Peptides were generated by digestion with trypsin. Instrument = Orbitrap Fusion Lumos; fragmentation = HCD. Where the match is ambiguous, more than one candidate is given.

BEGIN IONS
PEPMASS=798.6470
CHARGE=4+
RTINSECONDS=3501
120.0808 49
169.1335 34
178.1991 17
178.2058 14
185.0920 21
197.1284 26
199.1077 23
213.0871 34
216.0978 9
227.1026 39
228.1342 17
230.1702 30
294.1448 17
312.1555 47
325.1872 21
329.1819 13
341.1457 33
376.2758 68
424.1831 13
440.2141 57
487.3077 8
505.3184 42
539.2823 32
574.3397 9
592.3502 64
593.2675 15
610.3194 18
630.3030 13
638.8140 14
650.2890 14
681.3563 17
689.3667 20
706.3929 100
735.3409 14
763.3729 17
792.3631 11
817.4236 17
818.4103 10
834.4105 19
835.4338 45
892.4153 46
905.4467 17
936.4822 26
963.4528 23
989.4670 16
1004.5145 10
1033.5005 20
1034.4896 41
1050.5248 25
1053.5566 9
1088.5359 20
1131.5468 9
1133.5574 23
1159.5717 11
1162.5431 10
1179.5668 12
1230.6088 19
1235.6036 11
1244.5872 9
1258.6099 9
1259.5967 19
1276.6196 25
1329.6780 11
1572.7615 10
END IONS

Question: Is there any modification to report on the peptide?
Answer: Yes - a TMT 6/10/11-plex tag on K28.

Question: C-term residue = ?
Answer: Lysine, symbol K.

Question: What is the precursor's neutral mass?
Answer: 3190.559 Da [(m/z − 1.00728) × 4].

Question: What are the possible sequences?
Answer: DPVQVAAPSDHGVGIEPVFPENTENSEK(tmt)
Match probability: 99%

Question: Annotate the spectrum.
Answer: y1 = 376.28, y2 = 505.32, y3 = 592.35, y4 = 706.39, y5 = 835.43, y6 = 936.48, y7 = 1050.52, y8 = 1179.57, y9 = 1276.62, y9(2+) = 638.81, b2 = 213.09, b3 = 312.16, b4 = 440.21, b5 = 539.28, b6 = 610.32, b7 = 681.36, b16 = 1572.76, y2-18 = 487.31, y3-18 = 574.34, y4-17 = 689.37, y5-18 = 817.42, y5-17 = 818.41, y7-17 = 1033.50, y8-17 = 1162.54, y9-18 = 1258.61, y9-17 = 1259.60, y9-17(2+) = 630.30, b3-18 = 294.14, a2 = 185.09, int PV-28 = 169.13, int PV = 197.13, int EP-28 = 199.11, int NT = 216.10, int EP = 227.10, int VQ = 228.13, int PVQ = 325.19, int PEN = 341.15, int PSDHGV = 593.27, immonium F = 120.08, tag ion = 230.17

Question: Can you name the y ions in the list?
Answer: y1, y2, y3, y4, y5, y6, y7, y8 and y9.